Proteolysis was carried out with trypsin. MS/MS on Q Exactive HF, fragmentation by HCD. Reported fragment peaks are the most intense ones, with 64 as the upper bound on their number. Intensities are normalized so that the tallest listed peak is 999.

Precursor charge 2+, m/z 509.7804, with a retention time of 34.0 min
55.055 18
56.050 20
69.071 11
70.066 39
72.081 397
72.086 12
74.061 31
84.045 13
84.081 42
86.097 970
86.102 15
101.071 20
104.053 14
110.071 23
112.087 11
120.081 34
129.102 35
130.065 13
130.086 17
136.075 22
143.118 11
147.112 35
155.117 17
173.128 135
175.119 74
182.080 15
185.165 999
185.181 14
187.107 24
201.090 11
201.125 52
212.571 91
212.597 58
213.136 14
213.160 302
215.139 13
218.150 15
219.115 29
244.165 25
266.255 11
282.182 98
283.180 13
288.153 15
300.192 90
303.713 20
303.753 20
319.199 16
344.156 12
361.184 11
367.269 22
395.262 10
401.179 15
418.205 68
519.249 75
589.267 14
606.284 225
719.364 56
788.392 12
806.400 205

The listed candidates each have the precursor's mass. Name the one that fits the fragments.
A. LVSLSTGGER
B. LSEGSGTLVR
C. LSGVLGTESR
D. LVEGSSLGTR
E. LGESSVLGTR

A; LVSLSTGGER.

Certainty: 99%
Peak assignments: y1+ +R at 175.119, y3+ +GE at 361.184, y4+ +G at 418.205, y5+ +T at 519.249, y6+ +S at 606.284, y7+ +L at 719.364, y8+ +S at 806.400, b2+ +LV at 213.160, b3+ +S at 300.192, y3-NH3+ at 344.156, y4-NH3+ at 401.179, y6-NH3+ at 589.267, y8-H2O+ at 788.392, b3-H2O+ at 282.182, b4-H2O+ at 395.262, a2+ at 185.165, internal-SL-CO at 173.128, internal-VS at 187.107, internal-SL at 201.125, internal-SLS at 288.153, immonium V at 72.081, immonium T at 74.061, immonium E-H2O at 84.045, immonium L/I at 86.097, immonium R-NH3 at 112.087